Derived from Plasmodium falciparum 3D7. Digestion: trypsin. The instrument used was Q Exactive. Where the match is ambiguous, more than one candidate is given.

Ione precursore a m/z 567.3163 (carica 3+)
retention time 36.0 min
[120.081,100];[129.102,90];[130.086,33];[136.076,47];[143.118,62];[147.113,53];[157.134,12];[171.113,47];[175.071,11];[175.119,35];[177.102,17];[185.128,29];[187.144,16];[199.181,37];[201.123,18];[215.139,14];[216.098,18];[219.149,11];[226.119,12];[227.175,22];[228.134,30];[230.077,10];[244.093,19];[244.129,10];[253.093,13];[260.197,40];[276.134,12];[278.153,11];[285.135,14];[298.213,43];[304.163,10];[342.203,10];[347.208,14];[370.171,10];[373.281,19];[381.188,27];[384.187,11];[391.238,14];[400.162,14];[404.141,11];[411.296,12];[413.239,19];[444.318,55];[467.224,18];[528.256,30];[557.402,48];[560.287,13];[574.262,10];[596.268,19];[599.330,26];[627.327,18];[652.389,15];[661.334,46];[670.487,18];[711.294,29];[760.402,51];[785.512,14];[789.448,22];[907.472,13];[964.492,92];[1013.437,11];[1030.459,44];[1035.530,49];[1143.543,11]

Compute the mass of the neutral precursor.
The value is 1698.927 Da, the product of (m/z − 1.00728) and 3.

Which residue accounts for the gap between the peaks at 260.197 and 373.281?
The gap amounts to 113.084; the matching residue is leucine or isoleucine (L/I) at residue mass 113.084.

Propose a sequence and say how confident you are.
KDHFVSSNDLIALIK
ID confidence: high, 99%

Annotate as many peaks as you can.
immonium F at 120.081, y1-H2O at 129.102, y1-NH3 at 130.086, y1 at 147.113, y3^2 at 187.144, b2-H2O at 226.119, b2 at 244.129, y2 at 260.197, internal LIA at 298.213, internal DLI at 342.203, y3 at 373.281, b3 at 381.188, internal DHF at 400.162, internal SSND at 404.141, internal LIAL at 411.296, internal DLIA at 413.239, y4 at 444.318, b4 at 528.256, y5 at 557.402, a5 at 599.330, b5 at 627.327, y6 at 670.487, y7 at 785.512, b9-NH3 at 1013.437, b9 at 1030.459, b10 at 1143.543